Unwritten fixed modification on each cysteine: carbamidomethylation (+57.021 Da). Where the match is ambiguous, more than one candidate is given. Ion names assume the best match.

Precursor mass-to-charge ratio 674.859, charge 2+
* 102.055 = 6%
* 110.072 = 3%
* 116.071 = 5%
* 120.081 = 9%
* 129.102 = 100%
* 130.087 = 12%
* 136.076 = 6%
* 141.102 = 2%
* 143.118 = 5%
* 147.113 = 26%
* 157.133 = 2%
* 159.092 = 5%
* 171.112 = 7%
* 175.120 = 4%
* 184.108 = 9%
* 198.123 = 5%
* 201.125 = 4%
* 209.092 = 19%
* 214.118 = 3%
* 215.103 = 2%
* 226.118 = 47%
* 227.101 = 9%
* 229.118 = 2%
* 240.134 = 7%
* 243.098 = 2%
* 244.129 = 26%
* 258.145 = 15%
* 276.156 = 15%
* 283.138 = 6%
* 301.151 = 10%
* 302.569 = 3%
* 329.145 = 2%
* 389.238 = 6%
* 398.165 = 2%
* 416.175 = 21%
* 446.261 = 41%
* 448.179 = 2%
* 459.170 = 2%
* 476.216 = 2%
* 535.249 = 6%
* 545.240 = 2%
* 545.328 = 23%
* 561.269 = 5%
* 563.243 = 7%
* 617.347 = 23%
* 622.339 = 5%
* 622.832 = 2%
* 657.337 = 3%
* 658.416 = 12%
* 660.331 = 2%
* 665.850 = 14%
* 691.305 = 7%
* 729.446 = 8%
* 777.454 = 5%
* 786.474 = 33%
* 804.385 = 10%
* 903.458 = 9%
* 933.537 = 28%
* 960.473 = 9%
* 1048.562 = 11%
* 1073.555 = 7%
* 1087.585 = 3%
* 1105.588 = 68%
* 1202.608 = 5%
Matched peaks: {"y1+ +K": 147.113, "y2+ +E": 276.156, "y3+ +L": 389.238, "y4+ +G": 446.261, "y5+ +V": 545.328, "y6+ +I": 658.416, "y7+ +A": 729.446, "y8+ +G": 786.474, "y9+ +F": 933.537, "y10+ +D": 1048.562, "y11+ +G": 1105.588, "y12++ +K": 617.347, "b2+ +DK": 244.129, "b3+ +G": 301.151, "b4+ +D": 416.175, "b5+ +F": 563.243, "b7+ +GA": 691.305, "b8+ +I": 804.385, "b9+ +V": 903.458, "b10+ +G": 960.473, "b11+ +L": 1073.555, "b12+ +E": 1202.608, "y1-H2O+": 129.102, "y1-NH3+": 130.087, "y2-H2O+": 258.145, "y11-H2O+": 1087.585, "b2-H2O+": 226.118, "b2-NH3+": 227.101, "b3-H2O+": 283.138, "b4-H2O+": 398.165, "b5-H2O+": 545.240, "a5+": 535.249, "precursor-H2O++": 665.850, "internal GL-CO": 143.118, "internal GL": 171.112, "Imm-E": 102.055, "Imm-F": 120.081}
Top hit: DKGDFGAIVGLEK (near certain)
Mods: none
Chemical formula: C60H97N15O20
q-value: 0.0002

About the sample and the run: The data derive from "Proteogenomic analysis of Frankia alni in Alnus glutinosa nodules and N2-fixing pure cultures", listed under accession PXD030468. organism=Frankia alni. Pellets lysed in LDS buffer with bead-beating, short SDS-PAGE, single-band in-gel reduction, iodoacetamide alkylation and trypsin digestion. NanoLC C18 60 min gradient on a Q Exactive HF, Top20 data-dependent acquisition, spectral counting. The sample: strain: ACN14a. The peptides result from digestion with trypsin. MS instrument: Q Exactive HF.